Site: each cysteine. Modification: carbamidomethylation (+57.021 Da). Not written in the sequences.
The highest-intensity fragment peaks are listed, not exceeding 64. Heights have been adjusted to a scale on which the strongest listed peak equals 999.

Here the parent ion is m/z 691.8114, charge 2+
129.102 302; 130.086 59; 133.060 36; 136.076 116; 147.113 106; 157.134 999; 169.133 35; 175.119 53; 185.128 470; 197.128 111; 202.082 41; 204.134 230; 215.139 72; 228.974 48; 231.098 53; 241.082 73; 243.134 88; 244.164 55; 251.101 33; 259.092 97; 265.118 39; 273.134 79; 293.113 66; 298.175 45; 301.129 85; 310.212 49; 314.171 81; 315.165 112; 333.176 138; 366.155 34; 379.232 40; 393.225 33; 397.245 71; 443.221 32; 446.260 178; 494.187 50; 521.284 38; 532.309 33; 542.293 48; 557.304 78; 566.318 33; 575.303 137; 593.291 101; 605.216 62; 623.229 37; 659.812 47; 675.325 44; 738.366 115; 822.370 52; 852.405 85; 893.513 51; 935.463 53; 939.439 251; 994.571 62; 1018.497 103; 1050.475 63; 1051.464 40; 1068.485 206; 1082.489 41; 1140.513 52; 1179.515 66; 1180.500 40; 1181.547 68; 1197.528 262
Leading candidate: HYM[+15.9949]IADDAFAGR (very likely)
Modifications: oxidation on M3
Theoretical neutral mass: 1381.6085 Da
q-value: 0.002
Observed mass: 1381.608 Da
Annotation: 136.076 = Imm-Y, 175.119 = y1, 273.134 = a2, 301.129 = b2, 521.284 = y5, 659.812 = precursor-CH4SO^2, 822.370 = y8, 935.463 = y9, 1018.497 = y10-CH4SO, 1082.489 = y10
Further peaks fit a co-eluting peptide: ALEESNYELEGK [z=2] - 147.113 = y1, 185.128 = b2, 204.134 = y2, 314.171 = b3, 333.176 = y3, 446.260 = y4, 575.303 = y5, 738.366 = y6, 852.405 = y7, 939.439 = y8, 1068.485 = y9, 1197.528 = y10

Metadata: Recorded for this sample: organism: Metallosphaera javensis and Candidatus Micrarchaeota ARM-1; material: whole cells; treatment: co-culture with symbiont ARM-1. Proteolysis was carried out with trypsin. Acquired on Orbitrap Exploris 480 with HCD.